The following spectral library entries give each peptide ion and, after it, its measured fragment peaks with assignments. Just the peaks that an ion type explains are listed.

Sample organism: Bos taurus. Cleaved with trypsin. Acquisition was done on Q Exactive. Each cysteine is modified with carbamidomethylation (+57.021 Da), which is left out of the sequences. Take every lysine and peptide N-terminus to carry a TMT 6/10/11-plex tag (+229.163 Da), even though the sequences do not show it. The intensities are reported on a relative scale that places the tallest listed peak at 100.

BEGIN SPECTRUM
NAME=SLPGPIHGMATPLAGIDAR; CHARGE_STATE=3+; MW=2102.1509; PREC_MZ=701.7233
#,mz,Abund,ion
1,110.071,100,imm. H
2,175.119,12,y1
3,195.088,13,int(HG)
4,230.170,33,cleaved tag
5,246.156,51,y2
6,317.203,9,b1
7,402.291,5,a2
8,430.287,21,b2
9,452.285,5,int(PLAGI)
10,466.283,16,b7^2
11,494.793,29,b8^2
12,560.312,9,b9^2
13,584.362,33,b4
14,595.832,7,b10^2
15,602.320,5,y6
16,637.350,8,b11-H2O^2
17,655.337,4,y13^2
18,766.503,19,a6
19,794.498,30,b6
20,812.462,25,y8
21,913.509,7,y9
22,984.546,9,y10
23,1115.586,6,y11
24,1172.611,19,y12
END SPECTRUM
Match probability: 99%